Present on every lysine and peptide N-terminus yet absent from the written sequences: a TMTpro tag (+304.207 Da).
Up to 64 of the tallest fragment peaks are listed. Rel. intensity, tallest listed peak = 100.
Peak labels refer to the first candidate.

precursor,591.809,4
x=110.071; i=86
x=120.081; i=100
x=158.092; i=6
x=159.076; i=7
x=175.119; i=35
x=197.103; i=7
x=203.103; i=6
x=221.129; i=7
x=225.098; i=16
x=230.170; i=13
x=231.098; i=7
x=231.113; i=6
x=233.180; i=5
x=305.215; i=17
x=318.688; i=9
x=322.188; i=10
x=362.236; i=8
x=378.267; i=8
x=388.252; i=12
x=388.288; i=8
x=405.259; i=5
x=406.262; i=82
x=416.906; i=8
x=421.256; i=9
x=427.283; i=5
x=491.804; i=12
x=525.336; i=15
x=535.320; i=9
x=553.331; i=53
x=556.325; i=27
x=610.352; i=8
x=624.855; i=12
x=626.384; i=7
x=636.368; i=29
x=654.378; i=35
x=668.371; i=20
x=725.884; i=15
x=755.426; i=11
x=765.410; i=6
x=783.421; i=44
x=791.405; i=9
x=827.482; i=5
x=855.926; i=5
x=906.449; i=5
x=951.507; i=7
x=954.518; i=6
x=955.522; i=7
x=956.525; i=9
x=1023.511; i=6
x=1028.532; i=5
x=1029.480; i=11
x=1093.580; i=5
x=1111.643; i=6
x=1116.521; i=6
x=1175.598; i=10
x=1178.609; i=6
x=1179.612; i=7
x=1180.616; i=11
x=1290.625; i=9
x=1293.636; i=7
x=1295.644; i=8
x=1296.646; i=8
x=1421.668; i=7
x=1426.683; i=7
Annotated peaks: 175.119 -> y1+ +R | 322.188 -> y2+ +F | 421.256 -> y3+ +V | 427.283 -> y4++ +K | 491.804 -> y5++ +E | 1111.643 -> y6+ +E | 556.325 -> y6++ | 624.855 -> y7++ +H | 416.906 -> y7+++ | 668.371 -> y8++ +S | 725.884 -> y9++ +D | 791.405 -> y10++ +M | 855.926 -> y11++ +E | 906.449 -> y12++ +T | 406.262 -> b1+ +T | 553.331 -> b2+ +F | 654.378 -> b3+ +T | 783.421 -> b4+ +E | 1029.480 -> b6+ +MD | 1116.521 -> b7+ +S | 158.092 -> y1-NH3+ | 535.320 -> b2-H2O+ | 636.368 -> b3-H2O+ | 765.410 -> b4-H2O+ | 378.267 -> a1+ | 525.336 -> a2+ | 626.384 -> a3+ | 755.426 -> a4+ | 197.103 -> internal SH-CO | 203.103 -> internal TE-CO | 225.098 -> internal SH | 231.098 -> internal TE | 110.071 -> imm H | 120.081 -> imm F | 305.215 -> whole tag
Best hit: TFTEMDSHEEKVFR
Certainty: 0.99
Also possible: none
Modifications: only the fixed ones
Elemental formula: C92[13C]14H164N22[15N]4O32S
Monoisotopic mass: 2363.2077 Da
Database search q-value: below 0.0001
Protein match: Coatomer subunit delta (ARCN1, P48444)
Protein positions: 132-145
Organism: Homo sapiens
Stretches of unproven order: none

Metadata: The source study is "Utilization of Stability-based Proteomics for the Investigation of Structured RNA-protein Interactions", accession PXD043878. Species of origin: Homo sapiens. The sample: strain: LNCaP; material: nuclear lysate. The digest was prepared with trypsin. Fragmentation was carried out by HCD, with Orbitrap Exploris 480 as the instrument.